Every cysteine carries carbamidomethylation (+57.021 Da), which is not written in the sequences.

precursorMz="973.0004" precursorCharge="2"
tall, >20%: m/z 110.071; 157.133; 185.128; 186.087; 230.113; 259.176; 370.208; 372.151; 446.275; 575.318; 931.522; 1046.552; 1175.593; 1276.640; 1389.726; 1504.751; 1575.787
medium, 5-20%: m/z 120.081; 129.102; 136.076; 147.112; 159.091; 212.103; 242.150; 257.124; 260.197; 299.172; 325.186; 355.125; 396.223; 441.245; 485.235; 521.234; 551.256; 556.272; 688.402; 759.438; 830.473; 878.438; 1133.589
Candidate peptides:
1) ALGQADITEDTAAIEWIK: 0.99
Mods: none
Elemental formula: C86H137N21O30
Theoretical neutral mass: 1943.9840 Da
Error: +1.1 ppm
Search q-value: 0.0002
Neutral mass: 1943.986 Da
Peak labels:
ion	m/z
y1-H2O	129.10
y1	147.11
a2	157.13
immonium W	159.09
b2	185.13
GQ internal	186.09
b3	242.15
GQA internal	257.12
y2	260.20
LGQ internal	299.17
b4	370.21
GQAD internal	372.15
b5	441.25
y3	446.28
b6	556.27
y4	575.32
y5	688.40
y6	759.44
y7	830.47
y8	931.52
y9	1046.55
y10	1175.59
y11	1276.64
y12	1389.73
y13	1504.75
y14	1575.79

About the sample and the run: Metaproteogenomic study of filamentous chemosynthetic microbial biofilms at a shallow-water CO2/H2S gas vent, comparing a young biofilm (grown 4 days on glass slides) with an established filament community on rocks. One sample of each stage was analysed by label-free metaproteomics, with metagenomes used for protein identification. Experimental condition: organism: microbial mat metagenome (Epsilon- and Gammaproteobacteria); material: filamentous microbial biofilm; setting: shallow-water marine gas vent, about 3 m depth; extract: total protein, Laemmli buffer and urea, in-gel trypsin digest; method: label-free nanoLC-MS/MS, C18, Q Exactive HF, data-dependent acquisition. Protein digestion was performed with trypsin.